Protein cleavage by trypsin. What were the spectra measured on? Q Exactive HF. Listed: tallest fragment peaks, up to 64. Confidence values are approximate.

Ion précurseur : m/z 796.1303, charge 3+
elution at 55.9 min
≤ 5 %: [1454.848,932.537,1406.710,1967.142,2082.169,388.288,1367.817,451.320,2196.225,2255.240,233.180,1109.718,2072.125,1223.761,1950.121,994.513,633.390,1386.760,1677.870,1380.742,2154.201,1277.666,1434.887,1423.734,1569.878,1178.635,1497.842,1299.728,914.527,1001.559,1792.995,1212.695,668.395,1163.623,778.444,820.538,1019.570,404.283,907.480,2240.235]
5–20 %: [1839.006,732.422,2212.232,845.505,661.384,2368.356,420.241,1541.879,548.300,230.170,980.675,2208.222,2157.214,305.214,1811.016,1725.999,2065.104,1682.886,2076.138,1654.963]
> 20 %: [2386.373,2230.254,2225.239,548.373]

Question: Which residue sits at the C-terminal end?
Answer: Lysine (K).

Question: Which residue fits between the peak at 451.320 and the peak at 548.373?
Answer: A residue mass of 97.053, that of proline (P), matches the observed gap of 97.053.

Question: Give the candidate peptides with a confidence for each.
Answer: [TMTpro]-DQLALSSGSNEK[TMTpro]PK[TMTpro] - high

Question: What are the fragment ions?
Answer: 305.214 = intact tag, 420.241 = b1, 451.320 = y1, 548.300 = b2, 548.373 = y2, 633.390 = a3, 661.384 = b3, 732.422 = b4, 845.505 = b5, 914.527 = b6-H2O, 932.537 = b6, 980.675 = y3, 1001.559 = b7-H2O, 1019.570 = b7, 1109.718 = y4, 1163.623 = b9, 1223.761 = y5, 1277.666 = b10, 1367.817 = y7, 1406.710 = b11, 1454.848 = y8, 1541.879 = y9, 1654.963 = y10, 1725.999 = y11, 1811.016 = a12, 1839.006 = b12, 1950.121 = y13-NH3, 1967.142 = y13, 2386.373 = precursor

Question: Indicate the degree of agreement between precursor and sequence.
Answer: The theoretical m/z is 796.1301, which gives an error of +0.2 ppm.

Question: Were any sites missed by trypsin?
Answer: There are none.

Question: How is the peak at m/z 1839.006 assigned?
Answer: Assignment for m/z 1839.006: b12, i.e. the first 12 residues (DQLALSSGSNEK), charge 1+.

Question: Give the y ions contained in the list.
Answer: y1, y2, y3, y4, y5, y7, y8, y9, y10, y11 and y13.